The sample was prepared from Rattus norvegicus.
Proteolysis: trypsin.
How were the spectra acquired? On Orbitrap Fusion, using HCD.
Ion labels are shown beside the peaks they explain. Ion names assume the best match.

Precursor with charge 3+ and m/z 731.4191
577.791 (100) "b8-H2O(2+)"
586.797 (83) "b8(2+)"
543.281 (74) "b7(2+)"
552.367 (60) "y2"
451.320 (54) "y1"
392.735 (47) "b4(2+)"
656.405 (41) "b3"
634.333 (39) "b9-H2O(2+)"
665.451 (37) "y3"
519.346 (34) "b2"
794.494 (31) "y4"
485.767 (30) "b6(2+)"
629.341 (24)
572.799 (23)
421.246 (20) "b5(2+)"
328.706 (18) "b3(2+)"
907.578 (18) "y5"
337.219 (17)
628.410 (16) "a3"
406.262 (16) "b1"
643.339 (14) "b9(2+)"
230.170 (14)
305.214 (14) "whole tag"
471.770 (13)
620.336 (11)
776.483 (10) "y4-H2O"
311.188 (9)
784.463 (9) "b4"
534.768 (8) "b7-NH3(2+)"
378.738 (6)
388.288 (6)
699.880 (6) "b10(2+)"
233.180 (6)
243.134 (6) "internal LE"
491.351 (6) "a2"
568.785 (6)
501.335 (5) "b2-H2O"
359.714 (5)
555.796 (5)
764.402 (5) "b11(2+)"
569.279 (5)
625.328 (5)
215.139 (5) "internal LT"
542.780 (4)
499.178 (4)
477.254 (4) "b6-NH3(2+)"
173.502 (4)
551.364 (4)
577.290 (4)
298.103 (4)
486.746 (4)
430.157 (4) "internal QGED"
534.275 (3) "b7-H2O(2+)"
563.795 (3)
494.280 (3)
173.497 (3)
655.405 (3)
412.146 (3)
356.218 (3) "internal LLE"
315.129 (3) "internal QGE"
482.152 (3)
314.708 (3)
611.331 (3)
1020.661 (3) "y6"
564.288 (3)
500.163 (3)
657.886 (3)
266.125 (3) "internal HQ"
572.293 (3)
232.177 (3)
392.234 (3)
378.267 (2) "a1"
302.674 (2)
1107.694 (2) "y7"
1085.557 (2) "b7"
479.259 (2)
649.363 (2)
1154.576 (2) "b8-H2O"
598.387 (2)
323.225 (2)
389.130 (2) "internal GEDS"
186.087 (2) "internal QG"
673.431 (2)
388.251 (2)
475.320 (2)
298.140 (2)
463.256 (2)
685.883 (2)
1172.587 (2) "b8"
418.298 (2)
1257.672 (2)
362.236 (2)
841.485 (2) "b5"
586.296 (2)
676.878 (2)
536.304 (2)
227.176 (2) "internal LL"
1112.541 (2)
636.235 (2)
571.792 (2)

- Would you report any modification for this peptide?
  Yes. Modification list: a TMTpro tag on the N-terminus and a TMTpro tag on K14.

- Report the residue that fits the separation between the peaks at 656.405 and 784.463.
  The two peaks differ by 128.058; this matches glutamine (Q), residue mass 128.059.

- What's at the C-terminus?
  Lysine, symbol K.

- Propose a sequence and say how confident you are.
  (+304.21)-TLHQGEDSLLELTK(+304.21)
Certainty: 0.99
Other possibilities: none close

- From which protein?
  HECT domain E3 ubiquitin protein ligase 4 (Hectd4, A0A8I5ZZM0), residues 3054 to 3067; number of other genes with the same peptide: 1.

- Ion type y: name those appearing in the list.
  y1, y2, y3, y4, y5, y6 and y7.

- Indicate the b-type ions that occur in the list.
  b1, b2, b3, b4, b5, b6, b7, b8, b9, b10 and b11.